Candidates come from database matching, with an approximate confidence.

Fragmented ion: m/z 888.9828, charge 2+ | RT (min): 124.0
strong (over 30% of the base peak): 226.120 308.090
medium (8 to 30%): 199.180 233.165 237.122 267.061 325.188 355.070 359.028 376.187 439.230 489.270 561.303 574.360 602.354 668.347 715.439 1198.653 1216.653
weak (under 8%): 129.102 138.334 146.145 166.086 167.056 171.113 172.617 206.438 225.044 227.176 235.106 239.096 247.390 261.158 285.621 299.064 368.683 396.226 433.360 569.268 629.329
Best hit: LFLDLLSAAGTNPQVAF, probable, 90%
Formula: C83H129N19O24 | Monoisotopic mass: 1775.9458 Da | Precursor mass error: +3.0 ppm | Share of listed intensity explained: 37% | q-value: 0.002 | From protein: Hemelipoglycoprotein, putative (IscW_ISCW021709, B7Q406) | Organism: Ixodes scapularis | Measured neutral mass: 1775.951 Da
Fragment matches:
166.086,y1
233.165,a2
237.122,y2
261.158,b2
325.188,int. PQV
376.187,int. FLD
396.226,int. PQVA
439.230,int. NPQV
489.270,b4
561.303,y5
574.360,a5
602.354,b5
715.439,b6
1198.653,b12-H2O
1216.653,b12

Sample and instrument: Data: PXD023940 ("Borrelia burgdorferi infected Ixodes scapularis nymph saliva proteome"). Conditions of this sample: organism: Ixodes scapularis; material: saliva. The digesting enzyme was trypsin. Measurements were performed with Q Exactive as the instrument.